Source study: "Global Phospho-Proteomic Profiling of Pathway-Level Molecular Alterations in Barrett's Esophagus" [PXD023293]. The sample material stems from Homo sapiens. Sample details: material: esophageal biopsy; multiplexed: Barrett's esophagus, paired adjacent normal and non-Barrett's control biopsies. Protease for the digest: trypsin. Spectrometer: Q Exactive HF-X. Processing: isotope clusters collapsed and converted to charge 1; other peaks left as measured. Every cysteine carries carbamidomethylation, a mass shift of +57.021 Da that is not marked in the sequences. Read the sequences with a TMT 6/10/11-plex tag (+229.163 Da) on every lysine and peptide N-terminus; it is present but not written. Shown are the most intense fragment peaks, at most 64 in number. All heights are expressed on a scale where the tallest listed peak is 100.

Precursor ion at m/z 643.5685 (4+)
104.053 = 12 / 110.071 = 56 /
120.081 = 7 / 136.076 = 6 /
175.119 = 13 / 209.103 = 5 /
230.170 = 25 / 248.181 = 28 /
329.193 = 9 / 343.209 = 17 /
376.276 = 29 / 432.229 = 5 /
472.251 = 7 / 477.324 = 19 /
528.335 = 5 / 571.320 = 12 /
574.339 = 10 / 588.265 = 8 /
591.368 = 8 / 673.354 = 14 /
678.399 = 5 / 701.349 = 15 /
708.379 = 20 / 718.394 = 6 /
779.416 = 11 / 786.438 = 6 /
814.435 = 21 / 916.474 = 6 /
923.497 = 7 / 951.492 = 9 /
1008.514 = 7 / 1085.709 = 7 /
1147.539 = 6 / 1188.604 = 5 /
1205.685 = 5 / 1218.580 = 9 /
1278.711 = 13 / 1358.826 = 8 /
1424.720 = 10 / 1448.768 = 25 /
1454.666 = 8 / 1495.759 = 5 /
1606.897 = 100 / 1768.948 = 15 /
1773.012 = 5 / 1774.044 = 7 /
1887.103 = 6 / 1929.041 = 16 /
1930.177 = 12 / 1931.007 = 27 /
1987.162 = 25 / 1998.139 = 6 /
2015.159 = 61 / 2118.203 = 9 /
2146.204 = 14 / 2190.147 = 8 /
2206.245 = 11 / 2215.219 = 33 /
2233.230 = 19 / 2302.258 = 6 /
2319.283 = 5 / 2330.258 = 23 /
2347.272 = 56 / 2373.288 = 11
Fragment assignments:
| m/z | ion |
|---|---|
| 175.119 | y1+ |
| 343.209 | y3+ |
| 472.251 | y4+ |
| 571.320 | y5+ |
| 708.379 | y6+ |
| 779.416 | y7+ |
| 916.474 | y8+ |
| 1147.539 | y10+ |
| 1218.580 | y11+ |
| 588.265 | b3+ |
| 701.349 | b4+ |
| 814.435 | b5+ |
| 951.492 | b6+ |
| 1008.514 | b7+ |
| 1424.720 | b11+ |
| 1495.759 | b12+ |
| 1188.604 | b9-H2O+ |
| 673.354 | a4+ |
| 786.438 | a5+ |
| 923.497 | a6+ |
| 110.071 | imm. H |
| 120.081 | imm. F |
| 230.170 | intact tag |
Ranked matches:
  Q(-17.03)CSILHGPTFAACHAHVEPAR (medium, 70%)
Observed mass: 2570.245 Da